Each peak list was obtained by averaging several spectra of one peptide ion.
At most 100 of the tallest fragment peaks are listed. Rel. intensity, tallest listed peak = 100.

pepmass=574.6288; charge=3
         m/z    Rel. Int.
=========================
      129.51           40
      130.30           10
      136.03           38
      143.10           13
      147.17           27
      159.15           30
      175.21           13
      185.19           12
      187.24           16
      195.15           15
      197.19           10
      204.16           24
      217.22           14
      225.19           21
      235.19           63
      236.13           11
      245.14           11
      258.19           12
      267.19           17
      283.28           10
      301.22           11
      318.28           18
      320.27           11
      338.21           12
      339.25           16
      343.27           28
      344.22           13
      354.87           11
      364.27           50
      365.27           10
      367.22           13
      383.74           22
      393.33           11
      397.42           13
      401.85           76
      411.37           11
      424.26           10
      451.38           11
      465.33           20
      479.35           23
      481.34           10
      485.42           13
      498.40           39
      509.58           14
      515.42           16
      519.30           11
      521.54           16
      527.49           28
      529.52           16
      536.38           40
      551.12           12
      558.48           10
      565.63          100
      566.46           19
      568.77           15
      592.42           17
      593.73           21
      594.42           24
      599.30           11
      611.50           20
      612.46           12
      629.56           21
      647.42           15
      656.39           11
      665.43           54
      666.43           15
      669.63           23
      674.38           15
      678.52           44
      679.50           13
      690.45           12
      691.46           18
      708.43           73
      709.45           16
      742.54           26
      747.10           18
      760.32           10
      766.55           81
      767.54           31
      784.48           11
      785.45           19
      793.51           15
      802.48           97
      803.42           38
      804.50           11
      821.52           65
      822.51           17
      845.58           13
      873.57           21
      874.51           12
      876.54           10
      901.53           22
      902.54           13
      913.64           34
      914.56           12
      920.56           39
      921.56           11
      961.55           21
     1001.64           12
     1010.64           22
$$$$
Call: AASHGGLNLVHEAFNGK [99%]
Chemical formula: C75H116N24O23
Monoisotopic mass: 1720.8645 Da
Explained intensity: 44%
Order not shown by the fragments: none
Fragment assignments: 143.10 (b2); 147.17 (y1); 204.16 (y2); 301.22 (y3-NH3 or y8(3+)); 318.28 (y3); 339.25 (a4 or y9(3+)); 354.87 (b8(2+)); 367.22 (b4); 401.85 (y7(2+)); 411.37 (b9(2+)); 424.26 (b5); 451.38 (y8(2+)); 465.33 (y4); 481.34 (b6); 498.40 (y14(3+)); 519.30 (y5-NH3); 529.52 (b11(2+)); 536.38 (y5); 594.42 (b7); 629.56 (b13(2+)); 647.42 (y6-H2O); 665.43 (y6); 666.43 (y6 iso1); 678.52 (y13(2+)); 690.45 (b8-H2O); 708.43 (b8); 709.45 (b8 iso1); 747.10 (y14(2+)); 784.48 (y7-H2O); 785.45 (y7-NH3); 802.48 (y7); 803.42 (y7 iso1); 821.52 (b9); 822.51 (b9 iso1); 901.53 (y8); 902.54 (y8 iso1); 920.56 (b10); 921.56 (b10 iso1)

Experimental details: Taxonomy: Zea mays. Peptide fragmentation: HCD. Low-resolution MS/MS; allow 0.5 m/z on fragment masses.